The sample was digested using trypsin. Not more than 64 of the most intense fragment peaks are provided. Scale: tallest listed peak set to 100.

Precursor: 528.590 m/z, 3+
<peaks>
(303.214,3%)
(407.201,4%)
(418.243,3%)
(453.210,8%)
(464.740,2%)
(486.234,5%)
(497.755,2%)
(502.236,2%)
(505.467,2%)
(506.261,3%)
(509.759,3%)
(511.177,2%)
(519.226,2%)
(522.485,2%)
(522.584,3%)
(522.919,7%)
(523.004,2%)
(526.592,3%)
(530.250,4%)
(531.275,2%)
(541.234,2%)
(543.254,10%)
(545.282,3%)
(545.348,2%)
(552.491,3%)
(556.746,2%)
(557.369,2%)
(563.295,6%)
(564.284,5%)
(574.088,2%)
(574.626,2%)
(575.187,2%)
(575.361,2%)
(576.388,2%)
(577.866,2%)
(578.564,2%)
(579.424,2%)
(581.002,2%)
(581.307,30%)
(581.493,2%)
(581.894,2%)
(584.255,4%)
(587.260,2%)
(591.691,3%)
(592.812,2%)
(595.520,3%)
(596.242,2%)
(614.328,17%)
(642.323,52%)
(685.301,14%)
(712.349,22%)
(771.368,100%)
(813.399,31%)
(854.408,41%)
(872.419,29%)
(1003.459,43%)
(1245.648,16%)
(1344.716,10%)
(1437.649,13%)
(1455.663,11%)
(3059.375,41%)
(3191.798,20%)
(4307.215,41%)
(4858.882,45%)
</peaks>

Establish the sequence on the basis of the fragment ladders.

From precursor m/z 528.590 and charge 3+, the neutral mass comes to 1582.748 Da.

y ladder from the C-terminus, baseline water + proton = 19.018:
y2 303.214: +284.196 = a gap that fits K + R (order open)
y3 418.243: +115.029 = D
y4 581.307: +163.064 = Y
y5 712.349: +131.042 = M
y6 813.399: +101.050 = T
The last y ion falls 770.36 short of MH+, which corresponds to residues left unassigned

From the N-terminus, the b series, with one proton (1.007) as its origin:
b ion 486.234: +485.227 = residues left unassigned
b ion 543.254: +57.020 = G
b ion 642.323: +99.069 = V
b ion 771.368: +129.045 = E
b ion 872.419: +101.051 = T
b ion 1003.459: +131.040 = M
b ion 1437.649: +434.190 = residues left unassigned
Going from the last b ion to the whole peptide (MH+ minus water): 128.10 = K

From b 1437.649, y 303.214 and the neutral mass: 156.10 = R

Putting the steps together: [gap 485.227]GVETMYDRK. This is not a full sequence.

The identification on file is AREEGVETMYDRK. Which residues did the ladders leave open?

AREE weighs 485.223, for the gap of 485.227.
Total: 1582.741 Da calculated, 1582.748 Da from the precursor.

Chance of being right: 99%
Annotation:
  303.21 y2
  407.20 y6^2
  418.24 y3
  486.23 b4
  502.24 b9^2
  522.58 p-H2O^3
  522.92 p-NH3^3
  543.25 b5
  563.30 y4-H2O
  564.28 y4-NH3
  581.31 y4
  614.33 a6
  642.32 b6
  712.35 y5
  771.37 b7
  813.40 y6
  854.41 b8-H2O
  872.42 b8
  1003.46 b9
  1437.65 b12